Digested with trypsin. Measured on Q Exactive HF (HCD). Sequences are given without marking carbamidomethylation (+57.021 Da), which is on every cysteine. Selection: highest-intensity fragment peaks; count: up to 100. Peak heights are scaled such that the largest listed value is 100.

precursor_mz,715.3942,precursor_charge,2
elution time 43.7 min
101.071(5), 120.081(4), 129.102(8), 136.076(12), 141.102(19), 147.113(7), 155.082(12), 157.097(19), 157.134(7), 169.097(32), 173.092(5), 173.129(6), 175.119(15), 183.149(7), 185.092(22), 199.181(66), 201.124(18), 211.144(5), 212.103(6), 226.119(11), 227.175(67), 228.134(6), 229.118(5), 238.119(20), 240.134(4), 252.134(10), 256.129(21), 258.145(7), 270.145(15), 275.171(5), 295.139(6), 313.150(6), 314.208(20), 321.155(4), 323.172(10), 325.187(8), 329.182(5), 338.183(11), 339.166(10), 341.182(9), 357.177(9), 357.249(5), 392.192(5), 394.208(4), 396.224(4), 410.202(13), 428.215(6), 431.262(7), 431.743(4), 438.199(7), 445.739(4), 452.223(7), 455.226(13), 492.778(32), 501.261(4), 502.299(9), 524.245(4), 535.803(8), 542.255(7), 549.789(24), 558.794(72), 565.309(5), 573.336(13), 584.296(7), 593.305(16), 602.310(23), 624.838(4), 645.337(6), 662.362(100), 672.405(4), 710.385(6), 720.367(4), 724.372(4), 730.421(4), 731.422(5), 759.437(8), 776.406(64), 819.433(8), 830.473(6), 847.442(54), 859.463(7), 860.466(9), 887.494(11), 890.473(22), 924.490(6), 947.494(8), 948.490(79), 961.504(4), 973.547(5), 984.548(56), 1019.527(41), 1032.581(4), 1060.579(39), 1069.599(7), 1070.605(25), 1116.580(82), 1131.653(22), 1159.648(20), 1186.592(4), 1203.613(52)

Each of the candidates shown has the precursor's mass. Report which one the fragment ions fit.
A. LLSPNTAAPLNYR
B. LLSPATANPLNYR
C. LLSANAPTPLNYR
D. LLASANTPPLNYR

B = LLSPATANPLNYR. A count of matched b and y ions gives 12 for A, 15 for B, 12 for C and 9 for D.

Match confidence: 0.99
Annotated peaks: y5 (662.362), y10 (1116.580), y8 (948.490), y10(2+) (558.794), b2 (227.175), a2 (199.181), y6 (776.406), y7 (847.442), y11 (1203.613), y9 (1019.527), internal PA (169.097), y10-H2O(2+) (549.789), y11(2+) (602.310), internal SP (185.092), internal SPA (256.129), b3 (314.208), internal SPA-H2O (238.119), internal PA-CO (141.102), internal SP-CO (157.097), internal LS (201.124), y11-H2O(2+) (593.305), internal PAT (270.145), y1 (175.119), internal PATAN (455.226), internal AT-H2O (155.082), imm Y (136.076), y2 (338.183), internal PAT-H2O (252.134), internal PATA (341.182), internal SPAT (357.177), internal NPL (325.187), internal PL-CO (183.149), y3 (452.223), internal LN (228.134), internal LS-CO (173.129), y5-NH3 (645.337), internal NP (212.103), y4 (565.309), internal AT (173.092), internal PL (211.144), y11-NH3 (1186.592), y2-NH3 (321.155), y9-H2O(2+) (501.261), internal ANPL (396.224)